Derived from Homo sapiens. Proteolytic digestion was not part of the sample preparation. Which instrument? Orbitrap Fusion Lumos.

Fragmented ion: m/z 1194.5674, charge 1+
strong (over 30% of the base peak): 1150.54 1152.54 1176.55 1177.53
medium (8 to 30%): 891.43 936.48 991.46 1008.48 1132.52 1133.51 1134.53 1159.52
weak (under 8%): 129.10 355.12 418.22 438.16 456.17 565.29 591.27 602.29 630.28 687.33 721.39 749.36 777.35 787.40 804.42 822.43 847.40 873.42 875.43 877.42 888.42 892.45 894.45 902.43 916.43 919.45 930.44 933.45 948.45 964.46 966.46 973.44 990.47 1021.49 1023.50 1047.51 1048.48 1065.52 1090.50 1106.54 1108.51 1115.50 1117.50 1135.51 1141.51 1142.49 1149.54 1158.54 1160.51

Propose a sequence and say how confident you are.
EENTRFRGW, 99%

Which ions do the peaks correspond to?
[(418.22, "y3"), (565.29, "y4"), (721.39, "y5"), (822.43, "y6"), (936.48, "y7"), (1065.52, "y8"), (630.28, "b5"), (777.35, "b6"), (933.45, "b7"), (990.47, "b8"), (804.42, "y6-18"), (919.45, "y7-17"), (1047.51, "y8-18"), (456.17, "b4-18"), (916.43, "b7-17"), (973.44, "b8-17"), (602.29, "a5"), (749.36, "a6"), (1176.55, "precursor-18"), (1177.53, "precursor-17")]

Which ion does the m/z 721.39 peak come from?
m/z 721.39 is due to y5, that is, the last 5 residues (RFRGW), charge 1+.

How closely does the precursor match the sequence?
m/z (calc) = 1194.5650; error = +2.0 ppm.

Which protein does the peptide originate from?
Glycerol-3-phosphate acyltransferase 2, mitochondrial (GPAT2, Q6NUI2), residues 80 to 88.

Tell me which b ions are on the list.
b5, b6, b7 and b8.